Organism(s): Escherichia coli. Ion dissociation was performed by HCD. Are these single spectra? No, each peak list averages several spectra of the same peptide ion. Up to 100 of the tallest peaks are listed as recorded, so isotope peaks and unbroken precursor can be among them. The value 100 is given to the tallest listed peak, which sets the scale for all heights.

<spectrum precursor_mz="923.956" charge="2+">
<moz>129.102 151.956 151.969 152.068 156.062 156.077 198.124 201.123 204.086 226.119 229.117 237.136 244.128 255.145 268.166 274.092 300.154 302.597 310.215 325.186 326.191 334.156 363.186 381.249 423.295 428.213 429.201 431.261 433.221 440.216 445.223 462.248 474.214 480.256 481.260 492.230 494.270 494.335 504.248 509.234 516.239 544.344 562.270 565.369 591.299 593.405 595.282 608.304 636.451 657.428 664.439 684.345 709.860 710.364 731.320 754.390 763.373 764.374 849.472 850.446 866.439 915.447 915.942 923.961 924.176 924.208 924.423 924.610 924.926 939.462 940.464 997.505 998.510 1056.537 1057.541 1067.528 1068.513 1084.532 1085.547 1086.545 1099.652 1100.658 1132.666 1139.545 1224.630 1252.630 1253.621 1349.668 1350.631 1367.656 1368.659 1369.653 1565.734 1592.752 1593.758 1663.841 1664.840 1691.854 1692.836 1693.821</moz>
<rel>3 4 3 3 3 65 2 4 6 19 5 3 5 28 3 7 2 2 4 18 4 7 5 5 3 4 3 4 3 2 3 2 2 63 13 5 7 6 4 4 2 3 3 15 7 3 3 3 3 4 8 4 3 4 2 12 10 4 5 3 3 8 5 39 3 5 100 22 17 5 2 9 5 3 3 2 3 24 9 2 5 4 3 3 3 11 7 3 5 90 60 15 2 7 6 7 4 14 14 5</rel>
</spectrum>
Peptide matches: {"DIAEIRNNASPADPQVH": "99%"}
Mods: none
Formula: C77H123N25O28
Monoisotopic mass: 1845.8969 Da
Intensity explained: 65%
Backbone bonds with an ion: 11 of 16
Source protein: 33 kDa chaperonin (hslO, P0A6Y5)
Location: 276-292
Protein's organism: Escherichia coli
Order not shown by the fragments: I5-A9, P14-Q15
Labelled peaks: y1+ 156.077, int. PQ-CO 198.124, a2+ 201.123, int. PQ 226.119, b2+ 229.117, y2-H2O+ 237.136, y2+ 255.145, b3+ 300.154, int. PQV 325.186, int. PQV isotope 326.191, b4+ 429.201, int. DPQV 440.216, y4-H2O+ 462.248, y4+ 480.256, y4+ isotope 481.260, y10-H2O++ 509.234, b11++ 591.299, y5+ 595.282, int. PADPQV 608.304, b13++ 684.345, y13++ 709.860, y13++ isotope 710.364, y7+ 763.373, y7+ isotope 764.374, y16++ 866.439, prec-NH3++ 915.447, prec-NH3++ isotope 915.942, prec++ 923.961, b9+ 997.505, b9+ isotope 998.510, a10+ 1056.537, a10+ isotope 1057.541, b10-NH3+ 1067.528, b10+ 1084.532, b10+ isotope 1085.547, b10+ 2nd isotope 1086.545, a12+ 1224.630, b12+ 1252.630, b12+ isotope 1253.621, b13-H2O+ 1349.668, b13-NH3+ 1350.631, b13+ 1367.656, b13+ isotope 1368.659, b13+ 2nd isotope 1369.653, b15+ 1592.752, b15+ isotope 1593.758, a16+ 1663.841, a16+ isotope 1664.840, b16+ 1691.854, b16+ isotope 1692.836, b16+ 2nd isotope 1693.821